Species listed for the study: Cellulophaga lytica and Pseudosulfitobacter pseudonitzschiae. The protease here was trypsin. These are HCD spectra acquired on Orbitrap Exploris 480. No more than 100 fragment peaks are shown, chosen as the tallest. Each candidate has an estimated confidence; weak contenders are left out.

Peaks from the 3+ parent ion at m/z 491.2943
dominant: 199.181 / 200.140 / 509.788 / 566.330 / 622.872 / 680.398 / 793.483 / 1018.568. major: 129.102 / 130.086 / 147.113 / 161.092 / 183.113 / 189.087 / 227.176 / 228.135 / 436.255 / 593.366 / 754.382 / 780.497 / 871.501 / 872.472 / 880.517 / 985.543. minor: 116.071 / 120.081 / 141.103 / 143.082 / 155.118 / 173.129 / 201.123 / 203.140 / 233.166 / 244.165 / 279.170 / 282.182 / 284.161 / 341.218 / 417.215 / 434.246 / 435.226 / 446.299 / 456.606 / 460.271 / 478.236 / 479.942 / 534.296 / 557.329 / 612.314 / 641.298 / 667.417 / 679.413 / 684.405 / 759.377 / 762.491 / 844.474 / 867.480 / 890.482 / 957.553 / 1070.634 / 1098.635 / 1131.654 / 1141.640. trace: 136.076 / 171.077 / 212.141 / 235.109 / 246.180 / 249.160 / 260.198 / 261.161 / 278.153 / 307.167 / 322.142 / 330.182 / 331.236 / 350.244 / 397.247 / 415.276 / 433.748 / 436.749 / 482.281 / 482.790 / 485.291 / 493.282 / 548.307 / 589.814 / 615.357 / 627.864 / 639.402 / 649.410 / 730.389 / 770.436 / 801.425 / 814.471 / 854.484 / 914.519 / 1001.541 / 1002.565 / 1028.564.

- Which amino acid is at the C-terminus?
  Lysine, written K.

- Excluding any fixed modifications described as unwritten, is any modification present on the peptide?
  No, none to report.

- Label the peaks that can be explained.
    120.08 imm(F)
  129.10 y1-18
  130.09 y1-17
  147.11 y1
  199.18 LI-28 internal
  200.14 a2
  227.18 LI internal
  228.14 b2
  233.17 IF-28 internal
  260.20 y2
  261.16 IF internal
  279.17 y5^2
  331.24 y3
  341.22 b3
  436.26 y8^2
  485.29 parent-18^3
  509.79 y9^2
  557.33 y5
  566.33 y10^2
  622.87 y11^2
  679.41 y12^2
  871.50 y8
  1001.54 y9-17
  1018.57 y9
  1131.65 y10
  1141.64 b10

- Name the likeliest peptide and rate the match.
  1) NLIIFGTRPEAIK, 99%

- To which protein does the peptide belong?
  UDP-N-acetylglucosamine 2-epimerase (non-hydrolyzing) (Celly_1355, F0RHE1, Cellulophaga lytica), residues 4 to 16 (not unique: other genes encoding it, 1).

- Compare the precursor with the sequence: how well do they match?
  Theory gives m/z 491.2926; the error is then +3.5 ppm.